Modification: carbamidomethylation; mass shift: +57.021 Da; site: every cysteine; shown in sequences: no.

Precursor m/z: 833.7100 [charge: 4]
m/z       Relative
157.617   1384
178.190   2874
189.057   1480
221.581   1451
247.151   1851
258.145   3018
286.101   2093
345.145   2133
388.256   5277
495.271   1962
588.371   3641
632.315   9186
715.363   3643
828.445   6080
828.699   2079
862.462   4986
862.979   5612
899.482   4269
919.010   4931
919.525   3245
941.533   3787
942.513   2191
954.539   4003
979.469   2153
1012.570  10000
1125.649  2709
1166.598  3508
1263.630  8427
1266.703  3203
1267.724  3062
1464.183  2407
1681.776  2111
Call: LKETDQILAINGQALDQTITHQQAISILQK (0.90)
Modified residues: none | Chemical formula: C145H247N41O48 | Mass error: -1.1 ppm | Share of listed intensity explained: 47% | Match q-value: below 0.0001 | From protein: Multiple PDZ domain protein (MPDZ, O75970) | Protein positions: 182-211 | Protein's organism: Homo sapiens
Explained peaks: b_9 at 1012.570 | b_7 at 828.445 | y_3 at 388.256 | b_16 2+ at 862.462 | y_16 2+ at 919.010 | y_17 2+ at 954.539 | b_8 at 941.533 | b_6 at 715.363 | y_5 at 588.371 | y_11 at 1266.703 | y_2-NH3 at 258.145 | b_10 at 1125.649

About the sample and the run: The analysed material came from Homo sapiens. The protease here was trypsin. Data acquired on Orbitrap Fusion Lumos.